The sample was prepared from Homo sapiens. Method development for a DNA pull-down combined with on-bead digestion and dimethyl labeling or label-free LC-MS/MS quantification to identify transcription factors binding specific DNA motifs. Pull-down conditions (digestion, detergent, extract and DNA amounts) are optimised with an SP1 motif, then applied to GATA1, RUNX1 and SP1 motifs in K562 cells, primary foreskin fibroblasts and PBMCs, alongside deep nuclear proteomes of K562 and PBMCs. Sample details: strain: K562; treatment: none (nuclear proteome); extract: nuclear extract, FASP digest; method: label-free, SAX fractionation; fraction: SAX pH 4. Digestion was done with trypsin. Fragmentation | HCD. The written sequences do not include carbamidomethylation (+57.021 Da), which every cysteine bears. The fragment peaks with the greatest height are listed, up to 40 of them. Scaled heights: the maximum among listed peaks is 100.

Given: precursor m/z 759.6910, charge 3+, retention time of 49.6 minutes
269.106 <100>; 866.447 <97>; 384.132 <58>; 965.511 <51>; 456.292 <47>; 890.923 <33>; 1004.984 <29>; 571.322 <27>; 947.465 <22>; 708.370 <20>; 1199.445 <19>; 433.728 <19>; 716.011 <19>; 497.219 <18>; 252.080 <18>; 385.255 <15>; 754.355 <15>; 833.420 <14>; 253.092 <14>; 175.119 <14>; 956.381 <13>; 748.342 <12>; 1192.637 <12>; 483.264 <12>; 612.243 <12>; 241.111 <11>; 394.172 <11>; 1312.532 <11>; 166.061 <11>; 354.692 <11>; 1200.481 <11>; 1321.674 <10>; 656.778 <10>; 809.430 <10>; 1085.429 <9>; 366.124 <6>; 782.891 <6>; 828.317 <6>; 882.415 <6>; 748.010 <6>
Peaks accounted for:
175.119 y1
385.255 y3
456.292 y4
571.322 y5
708.370 y6
354.692 y6 2+
809.430 y7
866.447 y8
433.728 y8 2+
965.511 y9
483.264 y9 2+
1192.637 y11
1321.674 y12
782.891 y14 2+
833.420 y15 2+
890.923 y16 2+
947.465 y17 2+
1004.984 y18 2+
716.011 y19 3+
269.106 b2
384.132 b3
497.219 b4
612.243 b5
828.317 b7
956.381 b8
1085.429 b9
1199.445 b10
1312.532 b11
656.778 b11 2+
882.415 y16-NH3 2+
366.124 b3-H2O
241.111 a2
253.092 internal HD
Candidate sequences:
#1 MHDLN(deam)TDQENLVGTHDAPIR: 99%
Matched intensity: 90%; Bond coverage: 18 of 19; Species: Homo sapiens; Neutral mass: 2276.051 Da; Order not shown by the fragments: P18-I19